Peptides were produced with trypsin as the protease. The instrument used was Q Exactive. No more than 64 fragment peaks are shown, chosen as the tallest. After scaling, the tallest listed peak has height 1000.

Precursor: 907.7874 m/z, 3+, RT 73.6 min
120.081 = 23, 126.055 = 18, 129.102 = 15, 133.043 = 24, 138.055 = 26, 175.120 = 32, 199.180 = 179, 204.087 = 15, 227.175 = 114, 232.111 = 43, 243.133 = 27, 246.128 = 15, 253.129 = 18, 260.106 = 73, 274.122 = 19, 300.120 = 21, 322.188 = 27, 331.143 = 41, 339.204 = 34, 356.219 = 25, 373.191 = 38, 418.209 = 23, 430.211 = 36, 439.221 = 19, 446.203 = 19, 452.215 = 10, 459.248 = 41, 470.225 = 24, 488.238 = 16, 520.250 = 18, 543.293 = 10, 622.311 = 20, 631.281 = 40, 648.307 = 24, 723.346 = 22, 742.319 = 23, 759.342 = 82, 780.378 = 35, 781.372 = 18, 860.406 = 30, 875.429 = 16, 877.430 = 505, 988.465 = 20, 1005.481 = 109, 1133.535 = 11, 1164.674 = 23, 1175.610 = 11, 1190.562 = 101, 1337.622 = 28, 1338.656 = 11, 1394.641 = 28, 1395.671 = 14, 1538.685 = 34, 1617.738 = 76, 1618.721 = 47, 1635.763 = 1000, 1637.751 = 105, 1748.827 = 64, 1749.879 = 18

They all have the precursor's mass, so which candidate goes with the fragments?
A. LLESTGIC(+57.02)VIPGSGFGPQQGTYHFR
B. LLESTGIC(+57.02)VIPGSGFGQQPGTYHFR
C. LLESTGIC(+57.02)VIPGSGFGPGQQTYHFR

Result: B, LLESTGIC(+57.02)VIPGSGFGQQPGTYHFR.

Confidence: very high
Marked peaks:
175.120,y1
322.188,y2
459.248,y3
622.311,y4
723.346,y5
780.378,y6
877.430,y7
439.221,y7++
1005.481,y8
1133.535,y9
1190.562,y10
1337.622,y11
1394.641,y12
1538.685,y14
1635.763,y15
1748.827,y16
227.175,b2
356.219,b3
860.406,y7-NH3
430.211,y7-H2O++
988.465,y8-NH3
1617.738,y15-H2O
1618.721,y15-NH3
199.180,a2
232.111,int. C(+57.02)V-CO
243.133,int. LE
246.128,int. IC(+57.02)-CO
260.106,int. C(+57.02)V
274.122,int. IC(+57.02)
331.143,int. GIC(+57.02)
373.191,int. IC(+57.02)V
446.203,int. PGSGF
120.081,imm. F
133.043,imm. C(cam)